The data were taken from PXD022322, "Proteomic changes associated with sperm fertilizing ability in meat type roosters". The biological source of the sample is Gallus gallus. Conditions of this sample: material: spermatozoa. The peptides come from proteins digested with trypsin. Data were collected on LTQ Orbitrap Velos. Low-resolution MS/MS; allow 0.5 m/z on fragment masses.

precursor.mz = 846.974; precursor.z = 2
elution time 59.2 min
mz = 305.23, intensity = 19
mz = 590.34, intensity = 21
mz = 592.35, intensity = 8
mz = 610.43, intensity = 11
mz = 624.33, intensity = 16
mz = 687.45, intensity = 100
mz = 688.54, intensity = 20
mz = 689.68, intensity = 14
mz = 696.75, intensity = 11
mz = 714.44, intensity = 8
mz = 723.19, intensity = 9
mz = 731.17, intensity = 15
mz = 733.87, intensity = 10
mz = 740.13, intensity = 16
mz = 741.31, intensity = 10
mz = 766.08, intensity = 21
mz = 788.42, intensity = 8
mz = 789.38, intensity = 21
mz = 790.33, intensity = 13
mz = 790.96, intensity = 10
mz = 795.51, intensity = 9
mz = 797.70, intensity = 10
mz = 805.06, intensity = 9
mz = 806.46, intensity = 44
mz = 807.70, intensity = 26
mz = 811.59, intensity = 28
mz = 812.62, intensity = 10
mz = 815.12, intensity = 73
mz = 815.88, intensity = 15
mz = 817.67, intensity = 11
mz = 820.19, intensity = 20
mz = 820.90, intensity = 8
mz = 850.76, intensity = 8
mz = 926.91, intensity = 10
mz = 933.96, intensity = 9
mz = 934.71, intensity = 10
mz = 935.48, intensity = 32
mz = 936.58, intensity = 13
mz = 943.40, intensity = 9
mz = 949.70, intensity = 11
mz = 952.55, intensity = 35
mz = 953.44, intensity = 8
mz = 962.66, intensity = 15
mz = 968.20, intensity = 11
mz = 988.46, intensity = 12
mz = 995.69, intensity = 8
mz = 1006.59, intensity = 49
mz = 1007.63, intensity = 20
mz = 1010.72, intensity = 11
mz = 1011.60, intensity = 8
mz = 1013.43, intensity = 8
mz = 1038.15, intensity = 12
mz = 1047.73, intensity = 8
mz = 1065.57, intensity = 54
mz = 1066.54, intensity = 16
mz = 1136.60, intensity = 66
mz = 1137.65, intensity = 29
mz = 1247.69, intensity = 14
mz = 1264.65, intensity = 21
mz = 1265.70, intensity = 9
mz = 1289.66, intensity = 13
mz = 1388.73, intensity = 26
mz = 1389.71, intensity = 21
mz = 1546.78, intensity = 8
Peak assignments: 305.23 y3 +TGK, 590.34 y5 +WV, 687.45 y6 +P, 952.55 y8 +QH, 1065.57 y9 +L, 1136.60 y10 +A, 1264.65 y11 +Q, 740.13 y13 2+ +TL, 1006.59 b9, 1289.66 b11 +PW, 1388.73 b12 +V, 1546.78 b14 +TG, 806.46 y7-H2O, 935.48 y8-NH3, 1047.73 y9-H2O, 1247.69 y11-NH3, 610.43 b6-H2O, 988.46 b9-H2O, 688.54 y6 isotope, 936.58 y8-NH3 isotope, 953.44 y8 isotope, 1007.63 b9 isotope, 1066.54 y9 isotope, 1137.65 y10 isotope, 1265.70 y11 isotope, 1389.71 b12 isotope
Likeliest peptide: LTTLQALQHPWVTGK
Conf.: 99%
Competing matches: -
Formula: C78H125N21O21
Theoretical neutral mass: 1691.9359 Da
Bond coverage: 10 of 14
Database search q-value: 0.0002
Order not fixed by the main ion series: L1-T2, T3-L4, Q8-H9, T13-G14